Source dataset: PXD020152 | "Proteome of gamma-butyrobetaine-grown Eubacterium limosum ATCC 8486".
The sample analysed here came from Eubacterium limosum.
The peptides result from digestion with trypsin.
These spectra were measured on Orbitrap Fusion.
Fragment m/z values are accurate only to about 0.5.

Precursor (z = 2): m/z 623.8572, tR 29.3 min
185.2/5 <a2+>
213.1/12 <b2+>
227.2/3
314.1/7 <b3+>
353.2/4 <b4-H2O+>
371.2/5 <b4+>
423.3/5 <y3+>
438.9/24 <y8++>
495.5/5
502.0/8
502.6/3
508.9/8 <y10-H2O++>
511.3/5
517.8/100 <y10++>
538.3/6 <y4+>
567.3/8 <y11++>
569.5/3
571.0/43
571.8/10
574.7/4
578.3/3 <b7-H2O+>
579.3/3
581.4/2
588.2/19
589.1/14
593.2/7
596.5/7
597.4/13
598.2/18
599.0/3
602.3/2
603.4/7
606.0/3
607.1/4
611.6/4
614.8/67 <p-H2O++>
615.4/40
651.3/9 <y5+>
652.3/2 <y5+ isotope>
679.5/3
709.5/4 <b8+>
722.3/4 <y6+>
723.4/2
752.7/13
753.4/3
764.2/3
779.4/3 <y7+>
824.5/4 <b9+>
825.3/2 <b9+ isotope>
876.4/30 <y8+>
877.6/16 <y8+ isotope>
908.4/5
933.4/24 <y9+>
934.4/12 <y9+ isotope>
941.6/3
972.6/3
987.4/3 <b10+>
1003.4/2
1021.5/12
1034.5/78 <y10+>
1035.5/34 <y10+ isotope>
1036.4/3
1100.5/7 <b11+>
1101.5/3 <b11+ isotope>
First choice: LVTGPGAIDYIK
Estimated probability: 0.99
Other contenders: none
Chemical formula: C58H95N13O17 | Precursor mass error: +2.4 ppm